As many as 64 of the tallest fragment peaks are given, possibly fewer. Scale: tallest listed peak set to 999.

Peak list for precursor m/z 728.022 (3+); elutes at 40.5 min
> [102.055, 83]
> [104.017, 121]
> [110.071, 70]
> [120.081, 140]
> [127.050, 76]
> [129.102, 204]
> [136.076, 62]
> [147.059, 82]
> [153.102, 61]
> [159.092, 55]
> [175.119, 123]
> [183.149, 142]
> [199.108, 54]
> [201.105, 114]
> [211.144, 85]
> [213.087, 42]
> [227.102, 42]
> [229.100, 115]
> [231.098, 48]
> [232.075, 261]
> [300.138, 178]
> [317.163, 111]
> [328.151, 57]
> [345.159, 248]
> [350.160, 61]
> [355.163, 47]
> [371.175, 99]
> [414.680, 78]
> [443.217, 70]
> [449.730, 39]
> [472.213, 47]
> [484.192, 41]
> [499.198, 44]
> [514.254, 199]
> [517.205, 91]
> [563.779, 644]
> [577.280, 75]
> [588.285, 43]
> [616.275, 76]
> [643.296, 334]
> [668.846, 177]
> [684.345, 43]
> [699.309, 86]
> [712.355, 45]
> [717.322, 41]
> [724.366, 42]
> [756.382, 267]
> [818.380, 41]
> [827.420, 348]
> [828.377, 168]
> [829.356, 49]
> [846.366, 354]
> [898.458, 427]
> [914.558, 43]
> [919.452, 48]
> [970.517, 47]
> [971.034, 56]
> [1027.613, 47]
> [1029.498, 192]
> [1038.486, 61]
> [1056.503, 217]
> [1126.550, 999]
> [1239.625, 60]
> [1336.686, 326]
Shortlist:
* C[+71.0371]GIGDVTEPLPMAAIEAMHR - 0.70
* anything else - 0.30
Precursor neutral mass: 2181.044 Da
Ion assignments:
> [102.055, 83] <immonium E>
> [104.017, 121] <none>
> [110.071, 70] <immonium H>
> [120.081, 140] <none>
> [127.050, 76] <none>
> [129.102, 204] <none>
> [136.076, 62] <none>
> [147.059, 82] <a1+>
> [153.102, 61] <none>
> [159.092, 55] <none>
> [175.119, 123] <y1+>
> [183.149, 142] <internal-PL-CO>
> [199.108, 54] <internal-EP-CO>
> [201.105, 114] <internal-PM-CO>
> [211.144, 85] <internal-PL>
> [213.087, 42] <internal-TE-H2O>
> [227.102, 42] <internal-EP>
> [229.100, 115] <internal-PM>
> [231.098, 48] <internal-TE>
> [232.075, 261] <b2+>
> [300.138, 178] <internal-PMA>
> [317.163, 111] <a3+>
> [328.151, 57] <internal-TEP>
> [345.159, 248] <b3+>
> [350.160, 61] <none>
> [355.163, 47] <none>
> [371.175, 99] <internal-PMAA>
> [414.680, 78] <none>
> [443.217, 70] <y3+>
> [449.730, 39] <y8++>
> [472.213, 47] <none>
> [484.192, 41] <none>
> [499.198, 44] <b5-H2O+>
> [514.254, 199] <y4+>
> [517.205, 91] <b5+>
> [563.779, 644] <y10++>
> [577.280, 75] <none>
> [588.285, 43] <a6+>
> [616.275, 76] <b6+>
> [643.296, 334] <y5+>
> [668.846, 177] <y12++>
> [684.345, 43] <none>
> [699.309, 86] <b7-H2O+>
> [712.355, 45] <none>
> [717.322, 41] <b7+>
> [724.366, 42] <y13-H2O++>
> [756.382, 267] <y6+>
> [818.380, 41] <none>
> [827.420, 348] <y7+>
> [828.377, 168] <none>
> [829.356, 49] <none>
> [846.366, 354] <b8+>
> [898.458, 427] <y8+>
> [914.558, 43] <none>
> [919.452, 48] <y17++>
> [970.517, 47] <none>
> [971.034, 56] <none>
> [1027.613, 47] <none>
> [1029.498, 192] <y9+>
> [1038.486, 61] <b10-H2O+>
> [1056.503, 217] <b10+>
> [1126.550, 999] <y10+>
> [1239.625, 60] <y11+>
> [1336.686, 326] <y12+>

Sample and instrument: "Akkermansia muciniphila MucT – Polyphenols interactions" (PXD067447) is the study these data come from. This sample is of Akkermansia muciniphila ATCC BAA-835 origin. Sample details: strain: MucT (ATCC BAA-835); material: cells; medium: basal medium; treatment: vehicle control; time: 12 h. Digestion was done with trypsin. Spectra were acquired by HCD fragmentation; the instrument was Orbitrap Exploris 480.